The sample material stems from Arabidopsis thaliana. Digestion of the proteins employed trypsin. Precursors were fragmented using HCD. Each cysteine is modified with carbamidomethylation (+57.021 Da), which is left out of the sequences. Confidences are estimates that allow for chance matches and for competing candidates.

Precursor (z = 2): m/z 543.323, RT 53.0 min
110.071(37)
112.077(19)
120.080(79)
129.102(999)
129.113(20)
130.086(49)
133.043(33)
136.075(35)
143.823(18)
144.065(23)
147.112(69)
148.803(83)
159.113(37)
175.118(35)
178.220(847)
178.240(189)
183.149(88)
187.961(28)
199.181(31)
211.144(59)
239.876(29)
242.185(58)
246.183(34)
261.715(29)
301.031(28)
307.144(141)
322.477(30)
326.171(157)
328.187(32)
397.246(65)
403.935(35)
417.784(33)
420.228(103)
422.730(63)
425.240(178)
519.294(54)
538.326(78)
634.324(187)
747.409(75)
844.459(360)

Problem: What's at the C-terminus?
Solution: Lysine, K.

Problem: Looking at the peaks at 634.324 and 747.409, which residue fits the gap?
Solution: A difference of 113.085 is observed; it matches leucine or isoleucine (L/I), residue mass 113.084.

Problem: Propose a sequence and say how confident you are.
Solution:
  LKPIDVLCK (0.99)

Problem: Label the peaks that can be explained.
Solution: y(1)-H2O = 129.102, y(1)-NH3 = 130.086, imm C(cam) = 133.043, y(1) = 147.112, b(2) = 242.185, y(2) = 307.144, internal PID = 326.171, internal IDV = 328.187, y(3) = 420.228, y(7) 2+ = 422.730, internal PIDV = 425.240, y(4) = 519.294, internal PIDVL = 538.326, y(5) = 634.324, y(6) = 747.409, y(7) = 844.459

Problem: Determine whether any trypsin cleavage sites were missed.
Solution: There are none.

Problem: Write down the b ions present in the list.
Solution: b2.